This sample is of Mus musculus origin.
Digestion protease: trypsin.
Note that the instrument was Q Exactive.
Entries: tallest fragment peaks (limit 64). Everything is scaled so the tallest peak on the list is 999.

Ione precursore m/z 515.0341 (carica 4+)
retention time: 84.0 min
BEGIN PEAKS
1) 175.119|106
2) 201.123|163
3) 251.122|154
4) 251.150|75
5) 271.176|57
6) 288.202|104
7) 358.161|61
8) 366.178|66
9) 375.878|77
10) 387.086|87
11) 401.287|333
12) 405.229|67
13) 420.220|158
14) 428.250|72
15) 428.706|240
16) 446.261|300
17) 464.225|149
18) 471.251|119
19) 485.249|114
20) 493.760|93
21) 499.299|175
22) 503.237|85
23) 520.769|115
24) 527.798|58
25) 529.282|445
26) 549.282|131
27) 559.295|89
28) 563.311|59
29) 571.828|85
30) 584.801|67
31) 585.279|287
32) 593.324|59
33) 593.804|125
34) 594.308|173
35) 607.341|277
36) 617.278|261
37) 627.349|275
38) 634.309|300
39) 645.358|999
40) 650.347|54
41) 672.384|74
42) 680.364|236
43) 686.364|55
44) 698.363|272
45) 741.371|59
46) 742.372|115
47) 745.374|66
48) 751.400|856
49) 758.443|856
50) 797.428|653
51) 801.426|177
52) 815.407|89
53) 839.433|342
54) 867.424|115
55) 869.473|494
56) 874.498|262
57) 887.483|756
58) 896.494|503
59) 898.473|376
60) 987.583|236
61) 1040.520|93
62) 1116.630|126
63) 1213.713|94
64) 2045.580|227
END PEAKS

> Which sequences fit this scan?
HLDHNKIQAIELEDLLR (very high, 99%)

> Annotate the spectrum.
y_1+: 175.119
y_2+: 288.202
y_3+: 401.287
y_5+: 645.358
y_6+: 758.443
y_7+: 887.483
b_2+: 251.150
b_3+: 366.178
b_4+: 503.237
b_5+: 617.278
b_6+: 745.374
b_8++: 493.760
b_9++: 529.282
b_11++: 650.347
y_2-NH3+: 271.176
y_5-H2O+: 627.349
y_7-H2O+: 869.473
y_9-NH3++: 527.798
b_8-NH3++: 485.249
b_9-NH3+: 1040.520
b_9-NH3++: 520.769
b_12-NH3++: 698.363
internal LED: 358.161

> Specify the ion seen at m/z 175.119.
Ion y_1+ is the peak at m/z 175.119: the last residue (R), charge 1+.

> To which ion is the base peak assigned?
Ion y_5+ is the peak at m/z 645.358: the last 5 residues (EDLLR), charge 1+.